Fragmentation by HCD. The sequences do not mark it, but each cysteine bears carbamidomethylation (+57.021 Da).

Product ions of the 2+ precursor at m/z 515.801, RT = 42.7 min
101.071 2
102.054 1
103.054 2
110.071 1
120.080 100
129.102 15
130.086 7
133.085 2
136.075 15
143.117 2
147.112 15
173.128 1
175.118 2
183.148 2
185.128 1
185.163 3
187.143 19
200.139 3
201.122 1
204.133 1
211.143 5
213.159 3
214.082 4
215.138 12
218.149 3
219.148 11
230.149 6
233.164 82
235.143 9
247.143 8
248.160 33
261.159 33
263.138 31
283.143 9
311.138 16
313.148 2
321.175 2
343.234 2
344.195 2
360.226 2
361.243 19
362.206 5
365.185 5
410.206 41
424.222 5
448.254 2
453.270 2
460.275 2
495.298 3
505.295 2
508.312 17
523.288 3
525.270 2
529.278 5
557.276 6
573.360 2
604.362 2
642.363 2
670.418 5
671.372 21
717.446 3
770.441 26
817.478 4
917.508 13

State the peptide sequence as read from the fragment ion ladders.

At charge 2+, a precursor m/z of 515.801 gives a neutral mass of 1029.587 Da.

y ladder, read from the C-terminal end, beginning with water plus a proton (19.018):
y1 147.112: +128.094 = K
y2 248.160: +101.048 = T
y3 361.243: +113.083 = L/I
y4 508.312: +147.069 = F
y5 671.372: +163.060 = Y
y6 770.441: +99.069 = V
y7 917.508: +147.067 = F
Step from the last y ion to MH+: 113.09 = L/I

b series, reading in from the N-terminus, initial value a proton (1.007):
b2 261.159: +260.152 = a gap that could be F + L/I
b3 360.226: +99.067 = V
b4 523.288: +163.062 = Y

This spectrum was matched to IFVYFITK, which has a computed mass of 1029.590 Da. The ladders do not distinguish L from I.

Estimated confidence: confident
Ion assignments: 147.112 y1, 248.160 y2, 361.243 y3, 508.312 y4, 671.372 y5, 770.441 y6, 917.508 y7, 261.159 b2, 360.226 b3, 523.288 b4, 129.102 y1-H2O, 130.086 y1-NH3, 230.149 y2-H2O, 343.234 y3-H2O, 233.164 a2, 495.298 a4, 187.143 internal IT-CO, 215.138 internal IT, 219.148 internal FV-CO, 235.143 internal VY-CO, 247.143 internal FV, 263.138 internal VY, 283.143 internal YF-CO, 311.138 internal YF, 344.195 internal FIT-H2O, 362.206 internal FIT, 410.206 internal FVY, 424.222 internal YFI, 525.270 internal YFIT, 557.276 internal FVYF, 120.080 immonium F, 136.075 immonium Y